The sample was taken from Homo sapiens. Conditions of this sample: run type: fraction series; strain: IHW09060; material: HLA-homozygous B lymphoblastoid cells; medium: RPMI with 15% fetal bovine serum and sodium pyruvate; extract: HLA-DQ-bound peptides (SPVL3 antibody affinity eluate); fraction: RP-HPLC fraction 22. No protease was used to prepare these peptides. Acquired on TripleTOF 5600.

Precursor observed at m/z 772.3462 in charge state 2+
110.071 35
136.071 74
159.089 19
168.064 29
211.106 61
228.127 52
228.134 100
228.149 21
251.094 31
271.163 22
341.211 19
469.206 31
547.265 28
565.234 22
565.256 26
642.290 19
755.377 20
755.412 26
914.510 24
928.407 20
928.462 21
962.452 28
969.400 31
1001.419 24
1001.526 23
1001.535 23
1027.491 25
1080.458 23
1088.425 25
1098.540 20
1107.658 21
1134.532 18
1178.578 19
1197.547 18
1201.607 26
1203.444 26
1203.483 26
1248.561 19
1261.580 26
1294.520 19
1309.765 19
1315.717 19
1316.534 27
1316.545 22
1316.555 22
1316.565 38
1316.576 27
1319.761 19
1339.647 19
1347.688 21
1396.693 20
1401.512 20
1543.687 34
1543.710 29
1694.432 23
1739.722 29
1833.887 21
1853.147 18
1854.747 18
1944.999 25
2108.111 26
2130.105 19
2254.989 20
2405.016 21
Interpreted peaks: y8 = 1001.42 | y9 = 1088.43 | y10 = 1203.44 | y11 = 1316.55 | b2 = 228.13 | b3 = 341.21 | b11 = 1261.58 | b2-17 = 211.11 | b10-18 = 1080.46 | p = 1543.69 | imm. H = 110.07
Interpretation: INLDSCIDHSYYT (90%)
Mods: none
Calculated mass: 1542.6661 Da
Error: +7.6 ppm
Intensity explained: 23%
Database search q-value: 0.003
Protein match: Bis(5'-adenosyl)-triphosphatase ENPP4 (ENPP4, Q9Y6X5)
Residues whose order the peaks leave open: I1-N2, C6-Y11, Y12-T13